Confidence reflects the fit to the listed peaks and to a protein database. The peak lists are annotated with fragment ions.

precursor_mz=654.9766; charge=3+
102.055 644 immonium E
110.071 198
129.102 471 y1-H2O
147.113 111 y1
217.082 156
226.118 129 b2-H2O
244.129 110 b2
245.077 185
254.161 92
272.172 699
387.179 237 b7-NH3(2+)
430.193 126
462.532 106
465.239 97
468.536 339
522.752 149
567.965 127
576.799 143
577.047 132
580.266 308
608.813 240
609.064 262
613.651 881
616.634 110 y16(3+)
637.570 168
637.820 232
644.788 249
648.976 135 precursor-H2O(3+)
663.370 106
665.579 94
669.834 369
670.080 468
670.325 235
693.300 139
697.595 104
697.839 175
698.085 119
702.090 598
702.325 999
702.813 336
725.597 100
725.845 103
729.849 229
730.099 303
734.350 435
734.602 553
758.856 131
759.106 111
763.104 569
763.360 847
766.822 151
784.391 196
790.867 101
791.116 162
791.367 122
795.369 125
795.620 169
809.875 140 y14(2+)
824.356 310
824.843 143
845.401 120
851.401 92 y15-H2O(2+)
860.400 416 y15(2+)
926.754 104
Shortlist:
1. DKTMEKGGEYKDYAAEK 60%
Measured neutral mass: 1961.908 Da

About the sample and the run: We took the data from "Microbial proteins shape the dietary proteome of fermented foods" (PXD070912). Sample conditions: material: tempeh; extract: SDS lysate, S-Trap tryptic peptides. Protein digestion was performed with trypsin. Fragmentation: HCD; instrument: Orbitrap Exploris 480.